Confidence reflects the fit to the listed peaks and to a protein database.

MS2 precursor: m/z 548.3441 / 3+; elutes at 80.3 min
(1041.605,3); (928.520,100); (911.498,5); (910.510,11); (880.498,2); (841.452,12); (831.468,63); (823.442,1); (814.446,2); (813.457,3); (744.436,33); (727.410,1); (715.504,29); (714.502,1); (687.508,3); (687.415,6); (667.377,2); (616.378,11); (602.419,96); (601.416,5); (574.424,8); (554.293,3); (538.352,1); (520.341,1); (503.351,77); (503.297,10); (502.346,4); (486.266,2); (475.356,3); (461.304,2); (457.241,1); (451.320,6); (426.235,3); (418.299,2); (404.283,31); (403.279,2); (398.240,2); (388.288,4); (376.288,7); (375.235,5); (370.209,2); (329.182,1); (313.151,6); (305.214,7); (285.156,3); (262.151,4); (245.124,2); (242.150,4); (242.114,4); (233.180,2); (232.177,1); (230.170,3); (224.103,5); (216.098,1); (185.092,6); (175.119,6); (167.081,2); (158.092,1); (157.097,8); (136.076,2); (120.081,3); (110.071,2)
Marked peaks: 928.520 y9, 602.419 b3, 503.351 b2, 831.468 y8, 744.436 y7, 404.283 b1, 715.504 b4, 616.378 y5, 910.510 y9-H2O, 503.297 y4, 574.424 a3, 157.097 PS-CO internal, 305.214 tag ion, 376.288 a1, 313.151 PSGA internal, 687.415 y6, 175.119 y1, 185.092 PS internal, 911.498 y9-NH3, 375.235 y3, 224.103 PSG-H2O internal, 262.151 y2, 242.150 LQ internal, 242.114 PSG internal, 813.457 y8-H2O, 554.293 PSGALQ internal, 475.356 a2, 1041.605 y10, 426.235 PSGAL internal, 687.508 a4, 486.266 y4-NH3, 370.209 GALQ internal, 814.446 y8-NH3, 245.124 y2-NH3, 167.081 PS-H2O internal, 216.098 SGA internal, 329.182 QIS internal, 158.092 y1-NH3, 727.410 y7-NH3
Plausible peptides:
#1 (+304.21)-VVVLPSGALQISR [99%]
Modified residues: a TMTpro tag on the N-terminus
Molecular formula: C68[13C]7H132N18[15N]2O20
Monoisotopic mass: 1642.0102 Da
Mass error: +0.1 ppm
Share of listed intensity explained: 90%
Backbone bonds with an ion: 12 of 12
Protein match: Netrin receptor DCC (Dcc, Q63155)
Neutral mass: 1642.010 Da
Residues whose order the peaks leave open: none

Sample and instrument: The sample comes from Rattus norvegicus. Sample details: material: hippocampus; time: aged (70 weeks old at start); tmt mix: ethanol gavage and water gavage rats; fraction: 18. The peptides come from proteins digested with trypsin. MS instrument: Q Exactive HF.